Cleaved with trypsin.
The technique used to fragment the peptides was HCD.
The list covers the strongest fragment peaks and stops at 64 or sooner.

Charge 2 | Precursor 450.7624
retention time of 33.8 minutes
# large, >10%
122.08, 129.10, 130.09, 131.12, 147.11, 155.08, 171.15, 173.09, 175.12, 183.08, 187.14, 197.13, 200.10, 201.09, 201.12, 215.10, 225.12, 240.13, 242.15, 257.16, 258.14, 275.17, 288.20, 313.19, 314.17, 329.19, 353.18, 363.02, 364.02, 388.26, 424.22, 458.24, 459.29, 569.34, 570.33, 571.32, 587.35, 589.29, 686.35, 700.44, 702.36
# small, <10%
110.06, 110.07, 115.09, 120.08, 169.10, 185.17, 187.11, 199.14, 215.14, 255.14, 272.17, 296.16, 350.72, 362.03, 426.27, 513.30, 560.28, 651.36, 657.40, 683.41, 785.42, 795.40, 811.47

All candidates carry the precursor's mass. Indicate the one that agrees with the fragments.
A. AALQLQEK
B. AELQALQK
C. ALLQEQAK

Answer: B

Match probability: 0.99
Annotation: 147.11 y1, 275.17 y2, 388.26 y3, 459.29 y4, 587.35 y5, 700.44 y6, 350.72 y6++, 201.09 b2, 314.17 b3, 129.10 y1-H2O, 130.09 y1-NH3, 257.16 y2-H2O, 258.14 y2-NH3, 570.33 y5-NH3, 683.41 y6-NH3, 811.47 y7-H2O, 183.08 b2-H2O, 296.16 b3-H2O, 424.22 b4-H2O, 173.09 a2, 200.10 int. QA, 242.15 int. LQ, 313.19 int. LQA, 426.27 int. LQAL